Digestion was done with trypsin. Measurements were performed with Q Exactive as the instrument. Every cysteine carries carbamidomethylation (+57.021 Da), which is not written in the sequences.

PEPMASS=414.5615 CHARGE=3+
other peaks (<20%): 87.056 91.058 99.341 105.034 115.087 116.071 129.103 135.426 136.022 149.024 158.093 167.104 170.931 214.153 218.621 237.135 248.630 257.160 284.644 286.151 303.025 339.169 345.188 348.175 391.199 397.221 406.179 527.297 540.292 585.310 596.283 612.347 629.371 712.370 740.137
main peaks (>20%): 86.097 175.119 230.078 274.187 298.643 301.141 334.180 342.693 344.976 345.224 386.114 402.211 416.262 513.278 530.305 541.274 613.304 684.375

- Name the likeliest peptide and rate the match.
  STRGPNVNAAVR - 0.99

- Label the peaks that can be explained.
  613.30 -> b6, 530.31 -> y5, 416.26 -> y4, 175.12 -> y1, 345.22 -> y3, 513.28 -> y5-NH3, 274.19 -> y2, 298.64 -> b6-NH3²⁺, 684.38 -> a7, 402.21 -> b4, 596.28 -> b6-NH3, 87.06 -> Imm-N, 158.09 -> y1-NH3, 345.19 -> b3, 585.31 -> a6, 527.30 -> y10²⁺, 612.35 -> y6-NH3, 257.16 -> y2-NH3, 629.37 -> y6, 712.37 -> b7, 348.18 -> b7-NH3²⁺

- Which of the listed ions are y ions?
  y1, y2, y3, y4, y5, y6 and y10.